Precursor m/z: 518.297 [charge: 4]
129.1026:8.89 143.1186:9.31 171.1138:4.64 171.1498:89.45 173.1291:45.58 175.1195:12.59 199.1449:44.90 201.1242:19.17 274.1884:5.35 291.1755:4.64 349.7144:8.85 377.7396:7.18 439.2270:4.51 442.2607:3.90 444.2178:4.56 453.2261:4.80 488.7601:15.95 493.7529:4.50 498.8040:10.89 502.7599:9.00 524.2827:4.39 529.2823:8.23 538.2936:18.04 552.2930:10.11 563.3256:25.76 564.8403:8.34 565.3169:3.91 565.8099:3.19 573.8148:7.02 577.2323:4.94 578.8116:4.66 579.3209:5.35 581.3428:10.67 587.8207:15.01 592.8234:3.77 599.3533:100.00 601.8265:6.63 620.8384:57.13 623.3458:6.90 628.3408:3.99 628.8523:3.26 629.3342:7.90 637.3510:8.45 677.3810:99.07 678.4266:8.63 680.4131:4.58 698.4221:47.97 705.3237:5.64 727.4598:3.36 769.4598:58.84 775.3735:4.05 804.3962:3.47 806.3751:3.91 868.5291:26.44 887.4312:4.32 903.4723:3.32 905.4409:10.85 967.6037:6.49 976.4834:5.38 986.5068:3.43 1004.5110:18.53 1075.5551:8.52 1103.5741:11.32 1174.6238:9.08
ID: VVSDKMDKTVVVAVET[Dehydrated]LVR
Estimated confidence: 0.55
Alternative assignments: VVSDKMDKTVVVAVE[Dehydrated]TLVR (0.30)
The fragments leave the site open.
Neutral mass: 2069.159 Da
Peak identities under the best match: int(VA-CO) = 143.1186, int(VA) = 171.1138, a2 = 171.1498, int(TV-CO) = 173.1291, y1 = 175.1195, b2 = 199.1449, int(TV) = 201.1242, y2 = 274.1884, y5-H2O++ = 291.1755, y6++ = 349.7144, b9-H2O++ = 493.7529, b9++ = 502.7599, b10++ = 552.2930, y5-H2O = 581.3428, b11-H2O++ = 592.8234, y5 = 599.3533, b11++ = 601.8265, y6-H2O = 680.4131, y6 = 698.4221, y7 = 769.4598, b7 = 775.3735, y8 = 868.5291, b8 = 903.4723, y9 = 967.6037, b9-H2O = 986.5068, b9 = 1004.5110, b10 = 1103.5741

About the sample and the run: Taxonomy: Desulfofundulus sp. TPOSR. Sample details: strain: TPOSR (DSM 110707); genome: GCF_011393055.1; material: cells; treatment: lactate (20 mM) as electron donor; time: mid-exponential phase. Protease: trypsin. Acquisition: HCD on Orbitrap Exploris 480.